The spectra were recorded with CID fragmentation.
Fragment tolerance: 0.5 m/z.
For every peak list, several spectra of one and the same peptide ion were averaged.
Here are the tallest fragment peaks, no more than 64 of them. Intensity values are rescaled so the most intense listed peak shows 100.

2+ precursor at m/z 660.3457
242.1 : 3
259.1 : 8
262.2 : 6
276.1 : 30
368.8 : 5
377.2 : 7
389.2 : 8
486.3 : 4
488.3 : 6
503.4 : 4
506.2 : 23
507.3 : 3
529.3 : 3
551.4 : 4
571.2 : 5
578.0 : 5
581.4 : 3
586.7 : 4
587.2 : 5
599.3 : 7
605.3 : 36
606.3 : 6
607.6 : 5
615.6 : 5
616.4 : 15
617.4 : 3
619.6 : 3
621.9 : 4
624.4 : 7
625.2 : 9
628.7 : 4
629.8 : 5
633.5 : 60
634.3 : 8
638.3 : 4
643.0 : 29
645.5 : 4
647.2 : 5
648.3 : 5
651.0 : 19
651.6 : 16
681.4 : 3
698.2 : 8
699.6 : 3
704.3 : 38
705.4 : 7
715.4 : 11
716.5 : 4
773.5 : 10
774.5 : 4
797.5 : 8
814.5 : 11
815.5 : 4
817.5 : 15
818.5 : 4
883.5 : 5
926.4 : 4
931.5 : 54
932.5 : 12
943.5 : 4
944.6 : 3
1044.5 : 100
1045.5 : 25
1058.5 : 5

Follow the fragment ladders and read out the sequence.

Converting the precursor at m/z 660.3457 (2+) to neutral mass gives 1318.677 Da.

Reading the y ions from the C-terminus, with water plus a proton (19.018) as the start:
y2 262.2: +243.2 = possibly D + K/Q, or E + N, or G + W, or R + S (order not shown)
y3 377.2: +115.0 = D
y4 506.2: +129.0 = E
y5 605.3: +99.1 = V
y6 704.3: +99.0 = V
y7 817.5: +113.2 = L/I
y8 931.5: +114.0 = N
y9 1044.5: +113.0 = L/I
Step from the final y ion to the whole peptide (MH+): 275.2 = possibly F + K/Q, or K/Q + M(+15.99) (order not shown)

b series, reading in from the N-terminus, initial value a proton (1.007):
b2 276.1: +275.1 = possibly F + K/Q, or K/Q + M(+15.99) (order not shown)
b3 389.2: +113.1 = L/I
b4 503.4: +114.2 = N
b5 616.4: +113.0 = L/I
b6 715.4: +99.0 = V
b7 814.5: +99.1 = V
b8 943.5: +129.0 = E
b9 1058.5: +115.0 = D
Remaining mass between the last b ion and MH+ - H2O: 243.2 = possibly D + K/Q, or E + N, or G + W, or R + S (order not shown)

That gives [275.1 Da]LNLVVED[243.2 Da]; these steps do not settle the rest. Any L could be I.

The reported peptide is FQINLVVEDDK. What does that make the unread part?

- FQ: calculated 275.127, observed 275.1
- DK: calculated 243.122, observed 243.2
Whole peptide: calculated 1318.677 Da, measured 1318.677.

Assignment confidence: 0.99
Annotation: {"b2-NH3": 259.1, "y2": 262.2, "b2": 276.1, "y3": 377.2, "b3": 389.2, "b4-NH3": 486.3, "y4-H2O": 488.3, "b4": 503.4, "y4": 506.2, "y4 iso1": 507.3, "b5-NH3": 599.3, "y5": 605.3, "y5 iso1": 606.3, "b5": 616.4, "b5 iso1": 617.4, "precursor-H2O++": 651.6, "y6": 704.3, "y6 iso1": 705.4, "b6": 715.4, "b6 iso1": 716.5, "b7-NH3": 797.5, "b7": 814.5, "b7 iso1": 815.5, "y7": 817.5, "y7 iso1": 818.5, "y8": 931.5, "y8 iso1": 932.5, "b8": 943.5, "y9": 1044.5, "y9 iso1": 1045.5, "b9": 1058.5}